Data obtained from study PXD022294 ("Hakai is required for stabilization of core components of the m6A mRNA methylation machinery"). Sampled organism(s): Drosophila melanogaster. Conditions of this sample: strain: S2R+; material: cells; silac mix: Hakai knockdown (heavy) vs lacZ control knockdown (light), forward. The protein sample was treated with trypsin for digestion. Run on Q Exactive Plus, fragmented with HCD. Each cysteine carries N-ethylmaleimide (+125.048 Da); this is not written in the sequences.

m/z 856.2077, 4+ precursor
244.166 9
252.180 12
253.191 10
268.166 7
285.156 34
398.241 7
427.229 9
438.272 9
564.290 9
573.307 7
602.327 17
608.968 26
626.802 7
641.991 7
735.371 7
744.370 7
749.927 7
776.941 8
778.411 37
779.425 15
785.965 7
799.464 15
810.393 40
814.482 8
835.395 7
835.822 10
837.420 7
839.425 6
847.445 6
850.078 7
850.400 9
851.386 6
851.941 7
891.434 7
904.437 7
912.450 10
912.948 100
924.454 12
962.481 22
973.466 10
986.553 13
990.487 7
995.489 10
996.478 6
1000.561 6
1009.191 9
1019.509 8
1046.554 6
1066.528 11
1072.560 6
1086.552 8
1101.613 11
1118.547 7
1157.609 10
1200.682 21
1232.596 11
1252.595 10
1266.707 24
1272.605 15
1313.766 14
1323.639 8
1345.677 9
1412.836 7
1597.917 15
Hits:
* GQVITIDK[Label:13C(6)15N(2)]DGK[Label:13C(6)15N(2)]DVIVPGLYAAGEAASSSVHGANR[Label:13C(6)15N(4)] [0.90]
Formula: C128[13C]18H239N35[15N]8O50; Matched intensity: 44%; Bond coverage: 12 of 33; Protein match: Succinate dehydrogenase [ubiquinone] flavoprotein subunit, mitochondrial (SdhA, Q94523); Protein's organism: Drosophila melanogaster; Precursor neutral mass: 3420.802 Da
Ion assignments: y4 (427.229), y5 (564.290), y8 (837.420), y9 (924.454), y10 (995.489), y11 (1066.528), y13 (1252.595), y13(2+) (626.802), y14 (1323.639), y19(2+) (912.948), y19(3+) (608.968), y20(2+) (962.481), y20(3+) (641.991), y31(3+) (1046.554), b3 (285.156), b4 (398.241), b14(2+) (749.927), b15 (1597.917), b15(2+) (799.464), y19-NH3(2+) (904.437), precursor-NH3(4+) (851.941), internal PGL (268.166), internal PGLYAA (573.307)